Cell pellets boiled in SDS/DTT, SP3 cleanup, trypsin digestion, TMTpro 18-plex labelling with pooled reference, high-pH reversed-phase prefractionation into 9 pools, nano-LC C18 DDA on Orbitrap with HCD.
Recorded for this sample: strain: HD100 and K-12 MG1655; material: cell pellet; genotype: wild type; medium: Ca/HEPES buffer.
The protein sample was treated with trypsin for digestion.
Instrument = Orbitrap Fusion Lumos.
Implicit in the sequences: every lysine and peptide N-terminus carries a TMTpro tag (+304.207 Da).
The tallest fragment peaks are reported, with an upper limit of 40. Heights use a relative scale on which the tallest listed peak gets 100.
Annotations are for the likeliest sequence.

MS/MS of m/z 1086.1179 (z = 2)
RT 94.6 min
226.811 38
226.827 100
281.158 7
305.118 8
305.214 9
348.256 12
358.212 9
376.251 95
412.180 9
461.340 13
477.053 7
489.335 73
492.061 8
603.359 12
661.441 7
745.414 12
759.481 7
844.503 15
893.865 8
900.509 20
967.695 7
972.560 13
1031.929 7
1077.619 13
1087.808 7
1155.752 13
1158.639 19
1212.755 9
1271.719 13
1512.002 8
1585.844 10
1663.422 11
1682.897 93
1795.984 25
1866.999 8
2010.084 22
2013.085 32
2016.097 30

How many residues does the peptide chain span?
The peptide has 17 residues.

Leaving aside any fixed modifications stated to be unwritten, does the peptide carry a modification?
No, nothing to report.

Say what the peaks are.
603.359 [y5+], 844.503 [y8+ +AVA], 972.560 [y9+ +Q], 1158.639 [y10+ +W], 1271.719 [y11+ +L], 1585.844 [y14+ +NAE], 1682.897 [y15+ +P], 1795.984 [y16+ +L], 376.251 [b1+ +A], 489.335 [b2+ +L], 900.509 [b6+], 348.256 [a1+], 461.340 [a2+], 358.212 [int(PFL)], 412.180 [int(PNAE)], 305.214 [whole tag]

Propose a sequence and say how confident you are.
ALPNAELWQAVAPFLAR
Conf.: 0.99

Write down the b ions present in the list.
b1, b2 and b6.

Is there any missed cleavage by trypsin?
Zero missed sites.

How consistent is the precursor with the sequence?
Theory gives m/z 1086.1185; the error is then -0.5 ppm.

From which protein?
Glutamate--tRNA ligase (gltX, Q6MKR6), residues 336 to 352.